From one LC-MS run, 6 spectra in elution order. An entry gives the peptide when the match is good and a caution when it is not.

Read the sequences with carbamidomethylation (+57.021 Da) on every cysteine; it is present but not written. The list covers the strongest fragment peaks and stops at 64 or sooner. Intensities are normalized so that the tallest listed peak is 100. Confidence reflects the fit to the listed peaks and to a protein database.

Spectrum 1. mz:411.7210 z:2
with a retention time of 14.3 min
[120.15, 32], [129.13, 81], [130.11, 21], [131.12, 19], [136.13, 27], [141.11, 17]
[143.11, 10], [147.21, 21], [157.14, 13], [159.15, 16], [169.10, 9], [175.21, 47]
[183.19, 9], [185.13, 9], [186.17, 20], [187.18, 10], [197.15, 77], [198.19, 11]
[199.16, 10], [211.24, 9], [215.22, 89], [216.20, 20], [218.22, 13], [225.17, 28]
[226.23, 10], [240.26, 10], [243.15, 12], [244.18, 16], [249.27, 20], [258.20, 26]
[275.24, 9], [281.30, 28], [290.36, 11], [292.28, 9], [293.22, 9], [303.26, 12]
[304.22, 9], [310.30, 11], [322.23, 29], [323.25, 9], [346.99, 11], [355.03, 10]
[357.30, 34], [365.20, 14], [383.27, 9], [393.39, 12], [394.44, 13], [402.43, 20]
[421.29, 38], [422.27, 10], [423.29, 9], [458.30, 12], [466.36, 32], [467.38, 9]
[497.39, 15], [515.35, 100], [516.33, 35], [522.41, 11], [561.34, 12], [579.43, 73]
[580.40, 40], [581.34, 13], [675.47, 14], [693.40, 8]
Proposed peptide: unknown
Observed mass: 821.427 Da

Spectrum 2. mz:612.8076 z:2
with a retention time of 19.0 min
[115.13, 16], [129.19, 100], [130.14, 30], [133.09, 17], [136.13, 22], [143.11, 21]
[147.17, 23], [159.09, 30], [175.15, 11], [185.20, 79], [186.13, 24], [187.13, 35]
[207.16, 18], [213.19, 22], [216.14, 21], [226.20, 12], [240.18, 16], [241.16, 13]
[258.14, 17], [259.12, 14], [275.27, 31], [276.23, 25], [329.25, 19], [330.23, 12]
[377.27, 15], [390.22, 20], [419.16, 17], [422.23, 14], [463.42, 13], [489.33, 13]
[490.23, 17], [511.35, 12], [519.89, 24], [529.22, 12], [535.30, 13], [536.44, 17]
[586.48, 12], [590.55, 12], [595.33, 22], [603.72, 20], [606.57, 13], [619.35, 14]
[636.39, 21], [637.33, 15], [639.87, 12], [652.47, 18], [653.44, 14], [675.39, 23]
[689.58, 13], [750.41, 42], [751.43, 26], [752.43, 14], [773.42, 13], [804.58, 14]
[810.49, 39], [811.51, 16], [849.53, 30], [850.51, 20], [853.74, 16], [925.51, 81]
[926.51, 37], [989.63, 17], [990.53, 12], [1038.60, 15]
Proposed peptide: DAIDGTYVDKK - confident
Modifications: none
Calculated mass: 1223.6034 Da
Share of listed intensity explained: 39%
Observed mass: 1223.601 Da
Assignments:
[115.13, 16] ?, [129.19, 100] y1-H2O, [130.14, 30] ?, [133.09, 17] ?, [136.13, 22] Y immonium, [143.11, 21] ?
[147.17, 23] y1, [159.09, 30] a2, [175.15, 11] ?, [185.20, 79] ?, [186.13, 24] ?, [187.13, 35] b2
[207.16, 18] ?, [213.19, 22] ?, [216.14, 21] ?, [226.20, 12] ?, [240.18, 16] ?, [241.16, 13] ?
[258.14, 17] ?, [259.12, 14] ?, [275.27, 31] y2, [276.23, 25] ?, [329.25, 19] ?, [330.23, 12] ?
[377.27, 15] y6^2, [390.22, 20] y3, [419.16, 17] ?, [422.23, 14] ?, [463.42, 13] y8^2, [489.33, 13] y4
[490.23, 17] ?, [511.35, 12] ?, [519.89, 24] y9^2, [529.22, 12] ?, [535.30, 13] ?, [536.44, 17] ?
[586.48, 12] ?, [590.55, 12] ?, [595.33, 22] ?, [603.72, 20] parent-H2O^2, [606.57, 13] ?, [619.35, 14] ?
[636.39, 21] ?, [637.33, 15] ?, [639.87, 12] ?, [652.47, 18] y5, [653.44, 14] ?, [675.39, 23] ?
[689.58, 13] ?, [750.41, 42] ?, [751.43, 26] ?, [752.43, 14] ?, [773.42, 13] ?, [804.58, 14] ?
[810.49, 39] y7, [811.51, 16] y7 13C, [849.53, 30] ?, [850.51, 20] ?, [853.74, 16] ?, [925.51, 81] y8
[926.51, 37] y8 13C, [989.63, 17] ?, [990.53, 12] ?, [1038.60, 15] y9

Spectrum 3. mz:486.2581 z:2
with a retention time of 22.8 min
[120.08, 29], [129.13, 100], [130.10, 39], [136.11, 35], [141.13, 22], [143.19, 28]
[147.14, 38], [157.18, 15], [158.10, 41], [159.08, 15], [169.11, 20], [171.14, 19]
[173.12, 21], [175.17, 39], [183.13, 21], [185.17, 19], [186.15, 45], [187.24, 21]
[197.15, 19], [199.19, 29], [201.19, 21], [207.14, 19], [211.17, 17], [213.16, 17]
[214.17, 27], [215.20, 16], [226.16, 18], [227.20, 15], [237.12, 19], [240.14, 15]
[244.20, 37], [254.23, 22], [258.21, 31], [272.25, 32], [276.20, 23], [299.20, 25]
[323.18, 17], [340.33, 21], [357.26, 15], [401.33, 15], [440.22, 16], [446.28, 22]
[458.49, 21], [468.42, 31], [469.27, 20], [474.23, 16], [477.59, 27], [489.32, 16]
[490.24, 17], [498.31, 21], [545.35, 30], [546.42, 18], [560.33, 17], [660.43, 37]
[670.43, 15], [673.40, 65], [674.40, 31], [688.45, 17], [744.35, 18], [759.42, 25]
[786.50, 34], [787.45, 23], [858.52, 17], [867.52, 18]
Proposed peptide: NAIQCIPR - leaning
Observed mass: 970.502 Da
Assignments:
[120.08, 29] ?, [129.13, 100] ?, [130.10, 39] ?, [136.11, 35] ?, [141.13, 22] ?, [143.19, 28] ?
[147.14, 38] ?, [157.18, 15] y1-H2O, [158.10, 41] a2, [159.08, 15] ?, [169.11, 20] b2-NH3, [171.14, 19] ?
[173.12, 21] ?, [175.17, 39] y1, [183.13, 21] ?, [185.17, 19] ?, [186.15, 45] b2, [187.24, 21] ?
[197.15, 19] ?, [199.19, 29] ?, [201.19, 21] ?, [207.14, 19] ?, [211.17, 17] ?, [213.16, 17] ?
[214.17, 27] ?, [215.20, 16] ?, [226.16, 18] ?, [227.20, 15] ?, [237.12, 19] ?, [240.14, 15] ?
[244.20, 37] ?, [254.23, 22] y2-H2O, [258.21, 31] ?, [272.25, 32] y2, [276.20, 23] ?, [299.20, 25] b3
[323.18, 17] ?, [340.33, 21] ?, [357.26, 15] ?, [401.33, 15] ?, [440.22, 16] ?, [446.28, 22] ?
[458.49, 21] ?, [468.42, 31] ?, [469.27, 20] ?, [474.23, 16] ?, [477.59, 27] parent-H2O^2, [489.32, 16] ?
[490.24, 17] ?, [498.31, 21] ?, [545.35, 30] y4, [546.42, 18] ?, [560.33, 17] ?, [660.43, 37] ?
[670.43, 15] ?, [673.40, 65] y5, [674.40, 31] y5 13C, [688.45, 17] ?, [744.35, 18] ?, [759.42, 25] ?
[786.50, 34] y6, [787.45, 23] ?, [858.52, 17] ?, [867.52, 18] ?

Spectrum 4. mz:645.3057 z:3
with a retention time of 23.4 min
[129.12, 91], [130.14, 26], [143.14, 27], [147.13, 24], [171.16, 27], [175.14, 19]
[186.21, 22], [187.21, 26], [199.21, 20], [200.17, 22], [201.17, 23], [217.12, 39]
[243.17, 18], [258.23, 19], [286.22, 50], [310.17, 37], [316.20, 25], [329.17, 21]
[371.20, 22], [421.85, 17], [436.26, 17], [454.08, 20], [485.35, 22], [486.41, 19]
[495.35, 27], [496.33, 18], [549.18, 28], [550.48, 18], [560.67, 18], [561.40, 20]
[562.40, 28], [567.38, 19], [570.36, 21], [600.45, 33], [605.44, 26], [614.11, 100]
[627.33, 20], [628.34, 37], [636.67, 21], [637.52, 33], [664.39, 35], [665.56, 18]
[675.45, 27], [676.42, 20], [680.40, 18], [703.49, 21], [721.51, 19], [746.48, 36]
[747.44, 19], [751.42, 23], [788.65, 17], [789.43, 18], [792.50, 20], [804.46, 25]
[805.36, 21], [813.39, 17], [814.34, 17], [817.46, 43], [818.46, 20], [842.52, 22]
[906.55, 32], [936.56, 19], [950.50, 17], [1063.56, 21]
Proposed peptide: NLRGM[Oxidation]DANTQAALEEER - leaning
Observed mass: 1932.895 Da
Assignments:
[129.12, 91] ?, [130.14, 26] ?, [143.14, 27] ?, [147.13, 24] ?, [171.16, 27] ?, [175.14, 19] y1
[186.21, 22] ?, [187.21, 26] ?, [199.21, 20] ?, [200.17, 22] a2, [201.17, 23] ?, [217.12, 39] y3^2
[243.17, 18] ?, [258.23, 19] ?, [286.22, 50] ?, [310.17, 37] ?, [316.20, 25] ?, [329.17, 21] ?
[371.20, 22] ?, [421.85, 17] ?, [436.26, 17] ?, [454.08, 20] ?, [485.35, 22] ?, [486.41, 19] ?
[495.35, 27] b9^2, [496.33, 18] ?, [549.18, 28] ?, [550.48, 18] b10-H2O^2, [560.67, 18] ?, [561.40, 20] ?
[562.40, 28] y4, [567.38, 19] ?, [570.36, 21] b5-H2O, [600.45, 33] ?, [605.44, 26] ?, [614.11, 100] ?
[627.33, 20] ?, [628.34, 37] ?, [636.67, 21] ?, [637.52, 33] ?, [664.39, 35] ?, [665.56, 18] ?
[675.45, 27] y5, [676.42, 20] ?, [680.40, 18] ?, [703.49, 21] b6, [721.51, 19] ?, [746.48, 36] y6
[747.44, 19] ?, [751.42, 23] b14^2, [788.65, 17] ?, [789.43, 18] ?, [792.50, 20] ?, [804.46, 25] ?
[805.36, 21] ?, [813.39, 17] ?, [814.34, 17] ?, [817.46, 43] y7, [818.46, 20] y7 13C, [842.52, 22] ?
[906.55, 32] ?, [936.56, 19] ?, [950.50, 17] ?, [1063.56, 21] ?

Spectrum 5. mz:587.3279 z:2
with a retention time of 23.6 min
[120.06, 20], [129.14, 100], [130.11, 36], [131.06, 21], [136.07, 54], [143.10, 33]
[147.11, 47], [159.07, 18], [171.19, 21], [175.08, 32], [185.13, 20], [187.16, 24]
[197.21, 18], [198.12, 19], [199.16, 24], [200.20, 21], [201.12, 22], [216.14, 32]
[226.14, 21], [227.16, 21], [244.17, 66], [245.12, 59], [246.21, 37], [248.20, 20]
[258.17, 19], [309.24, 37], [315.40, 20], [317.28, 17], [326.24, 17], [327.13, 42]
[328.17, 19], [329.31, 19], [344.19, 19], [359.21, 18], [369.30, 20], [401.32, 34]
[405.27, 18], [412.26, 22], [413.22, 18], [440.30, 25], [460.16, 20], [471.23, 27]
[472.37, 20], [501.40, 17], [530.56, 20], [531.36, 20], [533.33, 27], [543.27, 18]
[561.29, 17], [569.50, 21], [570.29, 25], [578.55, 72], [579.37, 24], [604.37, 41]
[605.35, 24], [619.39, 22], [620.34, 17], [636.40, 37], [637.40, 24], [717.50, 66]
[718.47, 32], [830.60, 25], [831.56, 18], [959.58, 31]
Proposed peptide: QSQILASEAVK - confident
Modifications: none
Calculated mass: 1172.6401 Da
Share of listed intensity explained: 36%
Observed mass: 1172.641 Da
Assignments:
[120.06, 20] ?, [129.14, 100] y1-H2O, [130.11, 36] ?, [131.06, 21] ?, [136.07, 54] ?, [143.10, 33] ?
[147.11, 47] y1, [159.07, 18] ?, [171.19, 21] ?, [175.08, 32] ?, [185.13, 20] ?, [187.16, 24] ?
[197.21, 18] ?, [198.12, 19] b2-H2O, [199.16, 24] b2-NH3, [200.20, 21] ?, [201.12, 22] ?, [216.14, 32] b2
[226.14, 21] ?, [227.16, 21] ?, [244.17, 66] ?, [245.12, 59] ?, [246.21, 37] ?, [248.20, 20] ?
[258.17, 19] ?, [309.24, 37] ?, [315.40, 20] ?, [317.28, 17] y3, [326.24, 17] b3-H2O, [327.13, 42] b3-NH3
[328.17, 19] ?, [329.31, 19] ?, [344.19, 19] b3, [359.21, 18] y7^2, [369.30, 20] ?, [401.32, 34] ?
[405.27, 18] ?, [412.26, 22] ?, [413.22, 18] ?, [440.30, 25] b4-NH3, [460.16, 20] ?, [471.23, 27] ?
[472.37, 20] ?, [501.40, 17] ?, [530.56, 20] ?, [531.36, 20] ?, [533.33, 27] y5, [543.27, 18] ?
[561.29, 17] ?, [569.50, 21] ?, [570.29, 25] b5, [578.55, 72] parent-H2O^2, [579.37, 24] ?, [604.37, 41] y6
[605.35, 24] ?, [619.39, 22] ?, [620.34, 17] ?, [636.40, 37] ?, [637.40, 24] ?, [717.50, 66] y7
[718.47, 32] y7 13C, [830.60, 25] y8, [831.56, 18] ?, [959.58, 31] ?

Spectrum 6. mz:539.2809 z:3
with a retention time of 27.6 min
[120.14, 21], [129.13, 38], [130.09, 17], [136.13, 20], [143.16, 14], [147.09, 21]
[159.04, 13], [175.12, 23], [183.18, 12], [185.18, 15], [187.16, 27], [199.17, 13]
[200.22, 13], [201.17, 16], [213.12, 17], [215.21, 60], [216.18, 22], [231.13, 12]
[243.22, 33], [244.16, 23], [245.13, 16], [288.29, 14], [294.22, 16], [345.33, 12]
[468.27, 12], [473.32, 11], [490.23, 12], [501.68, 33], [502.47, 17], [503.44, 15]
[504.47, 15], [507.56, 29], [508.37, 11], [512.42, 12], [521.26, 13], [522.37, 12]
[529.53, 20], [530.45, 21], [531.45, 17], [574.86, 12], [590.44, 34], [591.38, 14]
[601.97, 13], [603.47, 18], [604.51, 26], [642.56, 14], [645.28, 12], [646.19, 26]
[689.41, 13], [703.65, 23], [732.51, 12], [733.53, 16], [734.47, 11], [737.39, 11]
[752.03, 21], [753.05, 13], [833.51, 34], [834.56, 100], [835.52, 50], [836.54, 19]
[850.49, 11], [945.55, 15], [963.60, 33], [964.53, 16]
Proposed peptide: LPDAASQDEVSSLRK - confident
Modifications: none
Calculated mass: 1614.8213 Da
Share of listed intensity explained: 21%
Observed mass: 1614.821 Da
Assignments:
[120.14, 21] ?, [129.13, 38] y1-H2O, [130.09, 17] ?, [136.13, 20] ?, [143.16, 14] ?, [147.09, 21] y1
[159.04, 13] ?, [175.12, 23] ?, [183.18, 12] a2, [185.18, 15] ?, [187.16, 27] ?, [199.17, 13] ?
[200.22, 13] ?, [201.17, 16] ?, [213.12, 17] ?, [215.21, 60] ?, [216.18, 22] ?, [231.13, 12] ?
[243.22, 33] ?, [244.16, 23] ?, [245.13, 16] ?, [288.29, 14] ?, [294.22, 16] ?, [345.33, 12] y6^2
[468.27, 12] b5, [473.32, 11] ?, [490.23, 12] ?, [501.68, 33] y14^3, [502.47, 17] ?, [503.44, 15] ?
[504.47, 15] ?, [507.56, 29] ?, [508.37, 11] ?, [512.42, 12] ?, [521.26, 13] ?, [522.37, 12] ?
[529.53, 20] ?, [530.45, 21] ?, [531.45, 17] ?, [574.86, 12] y10^2, [590.44, 34] y5, [591.38, 14] y5 13C
[601.97, 13] ?, [603.47, 18] ?, [604.51, 26] ?, [642.56, 14] ?, [645.28, 12] ?, [646.19, 26] y12^2
[689.41, 13] y6, [703.65, 23] y13^2, [732.51, 12] ?, [733.53, 16] ?, [734.47, 11] ?, [737.39, 11] ?
[752.03, 21] y14^2, [753.05, 13] ?, [833.51, 34] ?, [834.56, 100] ?, [835.52, 50] ?, [836.54, 19] ?
[850.49, 11] ?, [945.55, 15] ?, [963.60, 33] ?, [964.53, 16] ?

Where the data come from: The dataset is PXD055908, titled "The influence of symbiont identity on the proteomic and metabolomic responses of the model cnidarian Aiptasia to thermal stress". The sample was taken from Exaiptasia diaphana. Host fraction separated from symbionts by centrifugation, freeze-dried; proteins from metabolite-extraction pellet by filter-aided prep (SDC, reduction, alkylation, trypsin), C18 desalting; nanoLC C18 gradient, Orbitrap Fusion Lumos DDA top-20 HCD, ion-trap MS2. Experimental condition: material: host tissue fraction (symbionts removed). The protease here was trypsin. For these measurements the instrument was Orbitrap Fusion Lumos and fragmentation was done by HCD. Fragments were measured at unit resolution, so match them within 0.5 m/z.